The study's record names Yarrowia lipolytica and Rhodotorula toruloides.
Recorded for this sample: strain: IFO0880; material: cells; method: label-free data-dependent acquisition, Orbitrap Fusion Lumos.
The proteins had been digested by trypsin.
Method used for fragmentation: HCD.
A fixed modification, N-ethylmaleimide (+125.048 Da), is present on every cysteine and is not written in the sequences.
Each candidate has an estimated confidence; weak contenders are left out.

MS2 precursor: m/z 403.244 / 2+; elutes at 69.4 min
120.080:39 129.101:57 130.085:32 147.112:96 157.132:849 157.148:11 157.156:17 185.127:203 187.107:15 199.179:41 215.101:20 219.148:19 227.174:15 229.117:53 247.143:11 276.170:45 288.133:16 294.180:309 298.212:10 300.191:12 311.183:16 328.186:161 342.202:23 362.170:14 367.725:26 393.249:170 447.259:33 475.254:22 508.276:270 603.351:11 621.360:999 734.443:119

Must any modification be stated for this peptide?
Negative.

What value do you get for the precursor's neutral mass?
Subtract 1.00728 from the m/z and multiply the result by 2: 804.473 Da.

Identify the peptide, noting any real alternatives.
ALLDVFK
Certainty: 99%

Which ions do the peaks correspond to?
imm(F) at 120.080 | y1-H2O at 129.101 | y1-NH3 at 130.085 | y1 at 147.112 | a2 at 157.132 | b2 at 185.127 | DV-CO internal at 187.107 | LL-CO internal at 199.179 | DV internal at 215.101 | VF-CO internal at 219.148 | LL internal at 227.174 | LD internal at 229.117 | VF internal at 247.143 | y2-H2O at 276.170 | y2 at 294.180 | b3 at 298.212 | y5²⁺ at 311.183 | LDV internal at 328.186 | LLD internal at 342.202 | DVF internal at 362.170 | y6²⁺ at 367.725 | y3 at 393.249 | LDVF internal at 475.254 | y4 at 508.276 | y5-H2O at 603.351 | y5 at 621.360 | y6 at 734.443